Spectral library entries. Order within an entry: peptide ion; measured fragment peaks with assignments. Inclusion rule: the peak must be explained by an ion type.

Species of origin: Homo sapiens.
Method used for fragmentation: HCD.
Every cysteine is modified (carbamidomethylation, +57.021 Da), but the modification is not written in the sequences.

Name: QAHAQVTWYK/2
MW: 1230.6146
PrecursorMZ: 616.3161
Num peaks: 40
110.071 47 imm H
129.102 73 y1-H2O
130.086 54 y1-NH3
136.076 100 imm Y
147.113 81 y1
159.092 75 imm W
172.108 15 a2
181.108 10 internal-AH-CO
182.092 23 b2-H2O
183.076 9 b2-NH3
200.103 13 b2
209.103 33 internal-AH
228.134 16 internal-QV
288.134 14 internal-TW
292.165 13 y2-H2O
310.176 91 y2
319.151 34 b3-H2O
320.135 38 b3-NH3
337.162 43 b3
390.189 11 b4-H2O
391.172 21 b4-NH3
408.198 21 b4
436.230 16 internal-HAQV
496.255 31 y3
516.766 39 y8++
518.246 19 b5-H2O
519.229 41 b5-NH3
536.257 18 b5
597.300 30 y4
607.797 11 precursor-NH3++
618.298 27 b6-NH3
635.327 15 b6
696.370 15 y5
718.363 30 b7-H2O
719.348 18 b7-NH3
736.373 19 b7
824.428 23 y6
895.465 40 y7
904.442 16 b8-H2O
1032.526 23 y8
Estimated confidence: 99%